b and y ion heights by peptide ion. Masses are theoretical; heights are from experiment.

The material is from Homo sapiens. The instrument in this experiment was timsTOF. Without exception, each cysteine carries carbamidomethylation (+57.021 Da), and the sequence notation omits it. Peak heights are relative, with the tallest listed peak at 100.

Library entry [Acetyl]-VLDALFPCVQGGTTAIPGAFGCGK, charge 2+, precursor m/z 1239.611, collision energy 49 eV
364.165 68 y3
370.197 41 b3
441.234 100 b4
554.318 97 b5
696.313 37 y7
701.387 83 b6
793.366 69 y8
798.440 48 b7
906.450 24 y9
1078.535 39 y11
1293.626 39 y14
1421.684 66 y15
1685.857 18 b16

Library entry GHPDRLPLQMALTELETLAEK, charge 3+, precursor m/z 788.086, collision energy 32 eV
460.277 27 y4
507.778 98 b9²⁺
517.274 100 y9²⁺
561.324 70 y5
573.298 58 b10²⁺
665.358 79 b12²⁺
676.353 32 b6
690.367 52 y6
773.405 20 b7
780.404 93 b14²⁺
795.426 89 y14²⁺
803.451 59 y7
836.946 72 b15²⁺
843.953 61 y15²⁺
932.494 44 y8
1014.548 48 b9
1033.541 61 y9
1084.585 34 y19²⁺
1108.573 58 b20²⁺
1217.662 47 y11
1348.703 36 y12

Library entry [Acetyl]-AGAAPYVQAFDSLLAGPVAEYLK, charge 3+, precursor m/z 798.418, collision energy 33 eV
242.114 100 b3
313.151 37 b4
410.203 28 b5
423.260 72 y3
438.745 56 y8²⁺
474.263 100 y9²⁺
530.805 52 y10²⁺
552.303 33 y4
573.267 56 b6
623.340 28 y5
672.335 53 b7
800.394 33 b8
819.461 76 y7
871.431 76 b9
876.483 90 y8
910.993 92 y17²⁺
947.520 50 y9
1018.499 37 b10
1041.051 50 y19²⁺
1060.604 42 y10

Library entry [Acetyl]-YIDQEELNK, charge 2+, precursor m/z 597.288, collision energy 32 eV
261.156 28 y2
319.165 19 b2
374.240 35 y3
434.192 40 b3
503.282 12 y4
562.251 15 b4
632.325 28 y5
691.293 10 b5
760.384 14 y6
820.336 10 b6
875.411 100 y7
988.495 18 y8
1047.463 12 b8